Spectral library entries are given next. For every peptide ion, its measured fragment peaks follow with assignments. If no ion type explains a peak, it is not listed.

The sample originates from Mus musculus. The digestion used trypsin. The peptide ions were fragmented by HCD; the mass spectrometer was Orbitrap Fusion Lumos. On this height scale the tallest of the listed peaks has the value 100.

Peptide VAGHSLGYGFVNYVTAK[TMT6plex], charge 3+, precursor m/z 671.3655
120.08 47 imm F
136.08 46 imm Y
201.12 4 internal-SL
214.12 7 internal-VN
219.15 5 internal-FV-28
230.17 39 intact tag
247.14 4 internal-FV
250.12 11 internal-NY-28
278.11 5 internal-NY
337.20 6 a4
365.19 6 b4
376.28 60 y1
447.31 40 y2
452.22 9 b5
547.30 6 b6-18
548.36 100 y3
565.31 9 b6
622.33 7 b7
647.43 39 y4
767.38 4 b8-18
785.39 8 b8
810.49 9 y5
824.40 5 b9-18
842.41 21 b9
924.53 5 y6
925.54 5 y6 M+1
961.49 9 a10
989.48 23 b10
990.48 29 b10 M+1
1088.55 8 b11
1202.59 7 b12
P(correct): 99%

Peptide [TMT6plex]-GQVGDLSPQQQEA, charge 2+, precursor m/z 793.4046
201.09 12 y2-18
230.17 27 intact tag
287.19 6 b1
329.15 12 y3-18
354.18 22 internal-PQQ
387.26 5 a2
415.25 27 b2
457.20 7 y4-18
482.24 6 internal-PQQQ
486.32 7 a3
514.32 19 b3
571.34 8 b4
686.37 100 b5
771.45 6 a6
799.45 37 b6
800.45 37 b6 M+1
858.49 19 a7
868.47 17 b7-18
886.48 64 b7
1083.60 6 a9
1111.59 6 b9
P(correct): 99%

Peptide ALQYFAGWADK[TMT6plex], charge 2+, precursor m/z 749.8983
120.08 18 imm F
136.08 10 imm Y
157.13 32 a2
159.09 8 imm W
185.13 27 b2
191.12 3 internal-FA-28
216.11 2 internal-GW-28
219.11 7 internal-FA
230.17 45 intact tag
242.15 13 internal-LQ
244.11 4 internal-GW
264.13 16 internal-QY-28
276.13 3 internal-FAG
283.14 15 internal-YF-28
285.19 3 a3
292.13 12 internal-QY
311.14 13 internal-YF
313.19 39 b3
315.15 5 internal-AGW
376.28 100 y1
382.18 12 internal-YFA
386.18 2 internal-AGWA
405.21 4 internal-LQY
439.20 11 internal-QYF
448.26 3 a4
476.25 7 b4
491.30 44 y2
510.24 3 internal-QYFA
562.34 76 y3
787.43 3 y5-18
805.44 93 y5
858.47 3 y6-18
876.48 78 y6
1023.55 50 y7
1186.61 21 y8
P(correct): 99%

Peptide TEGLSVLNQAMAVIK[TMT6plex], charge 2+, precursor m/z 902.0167
143.12 5 internal-GL-28
159.11 5 internal-SV-28
171.11 4 internal-GL
187.07 4 internal-EG
187.11 7 internal-SV
203.10 13 a2
213.09 5 b2-18
228.13 6 internal-LN
230.17 45 intact tag
231.10 26 b2
240.13 8 internal-GLS-18
243.11 9 internal-NQ
258.14 5 internal-GLS
270.11 7 b3-18
274.12 6 internal-AMA
288.12 44 b3
300.16 4 internal-EGL
314.15 11 internal-NQA
356.19 5 internal-LNQ
373.21 9 a4
376.28 100 y1
383.19 5 b4-18
401.20 5 b4
470.22 8 b5-18
489.36 79 y2
569.29 11 b6-18
588.43 47 y3
659.47 58 y4
790.51 67 y5
861.54 63 y6
972.57 11 y7-17
989.60 25 y7
1086.62 8 y8-17
1103.64 45 y8
1199.70 6 y9-17
1216.73 34 y9
1315.80 6 y10
1402.83 9 y11
P(correct): 99%

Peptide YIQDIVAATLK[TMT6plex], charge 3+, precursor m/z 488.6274
136.08 40 imm Y
145.10 2 internal-AT-28
171.11 3 internal-VA
173.09 2 internal-AT
185.16 3 internal-IV-28
201.12 5 internal-DI-28
213.16 2 internal-IV
216.10 2 internal-QD-28
229.12 5 internal-DI
230.17 16 intact tag
242.15 4 internal-IQ
244.09 24 internal-QD
245.18 2 y2^2
249.16 34 a2
277.15 10 b2
322.22 3 y4-18^2
328.19 4 internal-DIV
357.18 25 internal-IQD
357.74 2 y5-18^2
359.25 2 y1-17
376.28 100 y1
399.22 3 internal-DIVA
405.21 6 b3
456.25 4 internal-QDIV
470.26 2 internal-IQDI
503.21 3 b4-17
520.24 25 b4
572.40 3 y3-18
590.41 29 y3
605.33 6 a5
633.32 10 b5
643.43 16 y4-18
661.44 14 y4
714.47 19 y5-18
732.39 4 b6
732.48 12 y5
813.54 8 y6-18
831.55 3 y6
P(correct): 99%